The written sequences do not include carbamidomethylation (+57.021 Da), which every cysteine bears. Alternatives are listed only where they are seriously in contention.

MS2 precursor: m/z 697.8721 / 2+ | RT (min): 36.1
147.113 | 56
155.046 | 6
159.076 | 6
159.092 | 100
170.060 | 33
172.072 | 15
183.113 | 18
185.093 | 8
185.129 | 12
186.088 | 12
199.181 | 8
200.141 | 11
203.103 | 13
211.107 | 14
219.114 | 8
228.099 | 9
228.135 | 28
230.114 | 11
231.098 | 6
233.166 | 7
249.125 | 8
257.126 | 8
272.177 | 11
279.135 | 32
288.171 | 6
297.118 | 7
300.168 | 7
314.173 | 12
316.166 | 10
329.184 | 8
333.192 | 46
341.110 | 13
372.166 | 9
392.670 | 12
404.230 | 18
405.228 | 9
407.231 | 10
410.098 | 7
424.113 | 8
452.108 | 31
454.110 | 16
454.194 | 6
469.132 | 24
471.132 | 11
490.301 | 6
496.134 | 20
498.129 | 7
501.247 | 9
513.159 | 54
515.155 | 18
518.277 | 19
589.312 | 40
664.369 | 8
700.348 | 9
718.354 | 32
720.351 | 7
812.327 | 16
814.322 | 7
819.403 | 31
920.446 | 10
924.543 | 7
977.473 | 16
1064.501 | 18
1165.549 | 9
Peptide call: GNEGLFLSGLKPY (about even)
Precursor neutral mass: 1393.730 Da
Peak labels: 155.046 b2-NH3, 172.072 b2, 279.135 y2, 341.110 b4-NH3, 407.231 y3, 454.194 b5-NH3, 664.369 y6

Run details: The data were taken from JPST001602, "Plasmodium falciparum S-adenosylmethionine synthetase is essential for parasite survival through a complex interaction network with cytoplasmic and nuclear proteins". Biotin labelling (50 µM); streptavidin bead enrichment; SP3 tryptic digestion; nanoLC on HSS-T3 C18 with a 40-min gradient; Orbitrap Exploris 480 positive-mode DDA Top10; label-free quantification in MaxQuant; three technical replicates. Experimental condition: organism: Plasmodium falciparum; strain: NF54; extract: streptavidin pull-down of biotinylated proteins; method: nanoLC-MS/MS Orbitrap Exploris 480 DDA positive mode. Protease: trypsin. The experiment used HCD for fragmentation.